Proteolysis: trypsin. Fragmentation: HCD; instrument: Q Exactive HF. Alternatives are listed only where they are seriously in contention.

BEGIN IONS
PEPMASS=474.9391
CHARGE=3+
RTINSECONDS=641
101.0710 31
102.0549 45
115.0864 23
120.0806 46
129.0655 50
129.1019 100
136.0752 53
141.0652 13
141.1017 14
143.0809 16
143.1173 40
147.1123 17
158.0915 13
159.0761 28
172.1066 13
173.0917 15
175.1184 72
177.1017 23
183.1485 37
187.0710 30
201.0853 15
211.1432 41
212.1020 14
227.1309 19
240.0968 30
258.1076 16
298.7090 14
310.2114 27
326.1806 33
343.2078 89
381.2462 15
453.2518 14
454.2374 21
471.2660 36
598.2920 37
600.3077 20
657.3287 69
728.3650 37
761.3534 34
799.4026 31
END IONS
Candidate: VSKPLVAAGEQPAR
Certainty: high
Modified residues: none; Mass error: -2.5 ppm; Explained intensity: 47%; Cleavages seen: 7 of 13; Precursor neutral mass: 1421.795 Da; Residues the ladder does not order: V1-V6, P12-A13
Peak assignments:
m/z 175.1184: y1
m/z 343.2078: y3
m/z 172.1066: y3++
m/z 471.2660: y4
m/z 600.3077: y5
m/z 657.3287: y6
m/z 728.3650: y7
m/z 799.4026: y8
m/z 158.0915: y1-NH3
m/z 326.1806: y3-NH3
m/z 453.2518: y4-H2O
m/z 454.2374: y4-NH3
m/z 240.0968: internal-AGE-H2O
m/z 258.1076: internal-AGE
m/z 310.2114: internal-PLV
m/z 381.2462: internal-PLVA
m/z 101.0710: imm Q
m/z 102.0549: imm E